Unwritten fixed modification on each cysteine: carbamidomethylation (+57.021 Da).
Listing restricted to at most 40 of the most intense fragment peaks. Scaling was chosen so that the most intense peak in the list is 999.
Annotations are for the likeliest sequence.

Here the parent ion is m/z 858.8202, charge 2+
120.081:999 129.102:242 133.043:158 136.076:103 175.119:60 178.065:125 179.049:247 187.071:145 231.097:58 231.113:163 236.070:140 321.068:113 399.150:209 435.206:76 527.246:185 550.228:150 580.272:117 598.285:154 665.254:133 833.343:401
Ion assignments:
179.049,y1 +C
236.070,y2 +G
435.206,y4 +KA
550.228,y5 +D
665.254,y6 +D
833.343,y8 +PA
187.071,b2 +AD
231.097,int(TE)
321.068,int(CC)
399.150,int(PADD)
527.246,int(PADDK)
598.285,int(PADDKA)
120.081,imm(F)
133.043,imm(C(cam))
Peptide call: ADFTECCPADDKAGC, 99%
Modified residues: only the fixed ones
Chemical formula: C67H101N19O28S3
Theoretical neutral mass: 1715.6226 Da
Mass error: +1.9 ppm
Matched intensity: 80%
Backbone bonds with an ion: 7 of 14
Species: Equus caballus
Precursor neutral mass: 1715.626 Da
Termini: one end was not made by the enzyme
Residues the ladder does not order: A1-D2, F3-C7, P8-A9, K12-A13

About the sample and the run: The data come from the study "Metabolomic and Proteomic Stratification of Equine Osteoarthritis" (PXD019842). Species of origin: Equus caballus. Sample details: material: synovial fluid; extract: native (no depletion). Proteins were cut into peptides with trypsin. Instrument: Q Exactive.